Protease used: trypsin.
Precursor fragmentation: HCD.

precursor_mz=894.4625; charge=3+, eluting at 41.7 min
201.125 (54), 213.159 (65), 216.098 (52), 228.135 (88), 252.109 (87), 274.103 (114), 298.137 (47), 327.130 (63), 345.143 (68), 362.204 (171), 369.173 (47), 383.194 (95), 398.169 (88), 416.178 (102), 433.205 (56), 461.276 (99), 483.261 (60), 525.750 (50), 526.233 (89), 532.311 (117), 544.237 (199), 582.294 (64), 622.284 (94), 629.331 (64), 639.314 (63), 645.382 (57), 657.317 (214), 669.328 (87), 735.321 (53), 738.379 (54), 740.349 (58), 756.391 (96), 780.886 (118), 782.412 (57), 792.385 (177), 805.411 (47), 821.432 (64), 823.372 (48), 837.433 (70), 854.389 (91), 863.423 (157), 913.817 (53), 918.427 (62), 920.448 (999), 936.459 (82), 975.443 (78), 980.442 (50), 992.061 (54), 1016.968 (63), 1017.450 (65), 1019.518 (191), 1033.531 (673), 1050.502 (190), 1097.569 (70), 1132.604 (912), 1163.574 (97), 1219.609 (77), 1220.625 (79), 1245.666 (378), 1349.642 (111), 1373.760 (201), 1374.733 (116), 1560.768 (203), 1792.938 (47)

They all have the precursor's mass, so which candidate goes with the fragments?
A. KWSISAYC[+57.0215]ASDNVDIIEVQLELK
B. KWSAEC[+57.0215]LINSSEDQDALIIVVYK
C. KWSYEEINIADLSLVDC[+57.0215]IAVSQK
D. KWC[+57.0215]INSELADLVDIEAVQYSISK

Answer: C
Matches (b and y ions) = 0 for A, 0 for B, 15 for C and 1 for D.

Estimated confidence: 90%
Identified fragments: 362.204 y(3); 461.276 y(4); 525.750 b(8)++; 532.311 y(5); 582.294 b(9)++; 645.382 y(6); 805.411 y(7); 823.372 b(6); 918.427 b(7)-H2O; 920.448 y(8); 936.459 b(7); 1019.518 y(9); 1050.502 b(8); 1132.604 y(10); 1163.574 b(9); 1349.642 b(11)
Probable second peptide in the scan: TGDAAQIVIGAGINMAMR, 2+, precursor 894.96. Ions: 274.103 b(3); 345.143 b(4); 416.178 b(5); 544.237 b(6); 622.284 y(5); 756.391 b(8); 792.385 y(7); 863.423 y(8); 1033.531 y(10)